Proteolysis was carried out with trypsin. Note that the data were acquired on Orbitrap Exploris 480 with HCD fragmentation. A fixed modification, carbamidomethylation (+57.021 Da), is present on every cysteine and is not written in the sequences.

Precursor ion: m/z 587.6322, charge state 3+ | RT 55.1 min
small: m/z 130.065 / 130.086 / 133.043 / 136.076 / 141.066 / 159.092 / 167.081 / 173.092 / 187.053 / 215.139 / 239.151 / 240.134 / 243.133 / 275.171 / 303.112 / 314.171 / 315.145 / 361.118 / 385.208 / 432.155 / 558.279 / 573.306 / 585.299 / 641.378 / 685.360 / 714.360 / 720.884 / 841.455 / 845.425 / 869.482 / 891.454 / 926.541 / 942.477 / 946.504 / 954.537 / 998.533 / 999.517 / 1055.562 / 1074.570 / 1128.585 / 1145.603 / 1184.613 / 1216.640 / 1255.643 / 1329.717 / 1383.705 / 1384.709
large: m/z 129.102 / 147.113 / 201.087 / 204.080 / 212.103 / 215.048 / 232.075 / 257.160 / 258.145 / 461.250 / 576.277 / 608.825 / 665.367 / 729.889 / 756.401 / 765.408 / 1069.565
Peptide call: ACAEIAAQRTIN(+0.98)WQK
Conf.: firm
Alternatives: -
Chemical formula: C75H121N23O24S; Precursor error: +4.1 ppm; Order not fixed by the main ion series: R9-I11
Ion assignments: y1-18 (129.102), y1-17 (130.086), imm C(cam) (133.043), y1 (147.113), imm W (159.092), int(AE-28) (173.092), int(AE) (201.087), a2 (204.080), int(TI) (215.139), b2 (232.075), int(EI) (243.133), y2-18 (257.160), y2-17 (258.145), y2 (275.171), b3 (303.112), int(AEI) (314.171), int(WQ) (315.145), int(CAE) (361.118), int(AEIA) (385.208), b4 (432.155), y3 (461.250), y9^2 (573.306), y4 (576.277), y10^2 (608.825), y11^2 (665.367), y12-18^2 (720.884), y12^2 (729.889), y13-18^2 (756.401), y13^2 (765.408), y14^2 (845.425), y7 (946.504), y8 (1074.570), y9-17 (1128.585), y9 (1145.603), y10 (1216.640), y11 (1329.717)